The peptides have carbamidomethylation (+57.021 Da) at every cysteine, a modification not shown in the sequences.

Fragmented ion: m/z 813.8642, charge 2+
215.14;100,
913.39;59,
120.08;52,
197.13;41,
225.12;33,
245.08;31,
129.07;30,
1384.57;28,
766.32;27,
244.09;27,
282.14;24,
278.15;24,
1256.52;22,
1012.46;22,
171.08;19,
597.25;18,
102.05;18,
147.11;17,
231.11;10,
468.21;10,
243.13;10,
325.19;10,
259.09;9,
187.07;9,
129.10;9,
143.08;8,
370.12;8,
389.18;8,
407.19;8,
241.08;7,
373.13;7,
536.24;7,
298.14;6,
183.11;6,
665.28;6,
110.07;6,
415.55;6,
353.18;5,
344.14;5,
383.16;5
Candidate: EIGADEVFTEEEMK
Match probability: 0.99
Other contenders: none
PTMs: none | Molecular formula: C69H107N15O28S | Precursor mass error: +0.5 ppm | Cleavages seen: 10 of 13 | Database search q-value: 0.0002 | Precursor neutral mass: 1625.714 Da
Fragment ions: 102.05 is a1, 120.08 is imm F, 129.07 is int(GA), 129.10 is y1-H2O, 147.11 is y1, 187.07 is int(AD), 215.14 is a2, 225.12 is b2-H2O, 241.08 is int(EE-H2O), 243.13 is b2, 244.09 is int(GAD), 245.08 is int(DE), 259.09 is int(EE), 278.15 is y2, 282.14 is b3-H2O, 344.14 is int(DEV), 353.18 is b4-H2O, 373.13 is int(GADE), 389.18 is y3-H2O, 407.19 is y3, 468.21 is b5-H2O, 536.24 is y4, 597.25 is b6-H2O, 665.28 is y5, 766.32 is y6, 913.39 is y7, 1012.46 is y8, 1256.52 is y10, 1384.57 is y12

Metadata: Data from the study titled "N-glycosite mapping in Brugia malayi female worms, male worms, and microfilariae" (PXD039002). Derived from Brugia malayi. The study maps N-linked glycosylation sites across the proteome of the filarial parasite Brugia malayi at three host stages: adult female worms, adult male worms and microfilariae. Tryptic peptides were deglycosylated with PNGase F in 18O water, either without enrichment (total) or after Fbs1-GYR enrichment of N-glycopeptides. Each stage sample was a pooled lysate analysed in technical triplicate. Worm lysis in SDS/DTT, FASP trypsin digestion, optional Fbs1-GYR N-glycopeptide enrichment, PNGase F deglycosylation in 18O water; nanoLC C18 (Aurora 25 cm) 180 min gradient, Q Exactive, top-10 stepped-energy HCD, technical triplicates. Conditions of this sample: material: whole worms; time: adult female; treatment: PNGase F deglycosylation in 18O water; extract: total tryptic peptides (no enrichment). Protease used: trypsin. Which instrument and fragmentation? Q Exactive and HCD.